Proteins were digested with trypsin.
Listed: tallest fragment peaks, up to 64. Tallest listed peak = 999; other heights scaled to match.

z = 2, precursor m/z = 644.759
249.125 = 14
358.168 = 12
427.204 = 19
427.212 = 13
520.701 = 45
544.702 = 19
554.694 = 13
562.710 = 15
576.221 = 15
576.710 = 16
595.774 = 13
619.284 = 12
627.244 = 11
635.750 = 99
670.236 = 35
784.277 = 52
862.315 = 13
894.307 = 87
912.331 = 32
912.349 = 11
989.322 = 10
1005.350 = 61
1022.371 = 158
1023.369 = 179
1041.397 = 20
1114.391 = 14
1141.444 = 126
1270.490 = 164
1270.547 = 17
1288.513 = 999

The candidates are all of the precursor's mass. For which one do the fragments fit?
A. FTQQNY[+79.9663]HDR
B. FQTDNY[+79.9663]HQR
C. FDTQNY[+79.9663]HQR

Chosen: A (FTQQNY[+79.9663]HDR). Counting the matched b and y ions gives 10 for A, 3 for B and 2 for C.

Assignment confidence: 0.99
Ions assigned: 427.204 y3 +HDR, 670.236 y4 +Y[+79.9663], 784.277 y5 +N, 912.331 y6 +Q, 520.701 y7²⁺ +Q, 1141.444 y8 +T, 249.125 b2 +FT, 619.284 b5 +QQN, 862.315 b6 +Y[+79.9663], 1114.391 b8 +HD, 1022.371 y7-H2O, 1023.369 y7-NH3, 562.710 y8-NH3²⁺, 595.774 parent-H3PO4²⁺, 635.750 parent-H2O²⁺, 1288.513 parent